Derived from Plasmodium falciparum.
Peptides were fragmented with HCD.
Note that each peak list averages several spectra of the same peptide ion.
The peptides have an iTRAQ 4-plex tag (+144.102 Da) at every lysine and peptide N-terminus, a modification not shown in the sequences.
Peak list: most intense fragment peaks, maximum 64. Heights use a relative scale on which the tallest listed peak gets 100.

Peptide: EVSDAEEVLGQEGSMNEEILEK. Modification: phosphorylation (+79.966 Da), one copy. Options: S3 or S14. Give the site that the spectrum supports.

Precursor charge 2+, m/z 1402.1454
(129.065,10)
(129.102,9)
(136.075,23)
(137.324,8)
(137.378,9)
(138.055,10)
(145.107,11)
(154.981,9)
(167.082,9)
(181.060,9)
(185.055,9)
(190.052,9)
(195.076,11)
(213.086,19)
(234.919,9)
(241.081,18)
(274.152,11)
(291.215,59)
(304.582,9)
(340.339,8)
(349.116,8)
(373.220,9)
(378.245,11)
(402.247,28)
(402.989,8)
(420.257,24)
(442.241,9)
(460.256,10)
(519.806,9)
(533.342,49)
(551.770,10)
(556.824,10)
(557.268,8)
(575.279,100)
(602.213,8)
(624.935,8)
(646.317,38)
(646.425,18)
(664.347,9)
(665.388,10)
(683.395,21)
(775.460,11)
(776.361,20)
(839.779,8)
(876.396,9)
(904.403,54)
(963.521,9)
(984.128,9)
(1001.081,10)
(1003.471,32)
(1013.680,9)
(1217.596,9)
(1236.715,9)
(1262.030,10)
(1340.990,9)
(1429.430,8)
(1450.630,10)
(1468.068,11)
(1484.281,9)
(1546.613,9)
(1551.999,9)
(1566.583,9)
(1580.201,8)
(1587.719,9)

What is seen for b4 at 575.279, b5 at 646.317 and b7 at 904.403 fits S14 and does not fit S3. Modified at S14: EVSDAEEVLGQEGS(ph)MNEEILEK.

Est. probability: 0.99
Ion assignments:
* 575.279 = b4
* 291.215 = y1
* 904.403 = b7
* 533.342 = y3
* 646.317 = b5
* 1003.471 = b8
* 402.247 = y2-H2O
* 420.257 = y2
* 646.425 = y4
* 145.107 = intact tag
* 274.152 = b1
* 460.256 = b3
* 373.220 = b2
* 442.241 = b3-H2O
* 876.396 = a7
* 557.268 = b4-H2O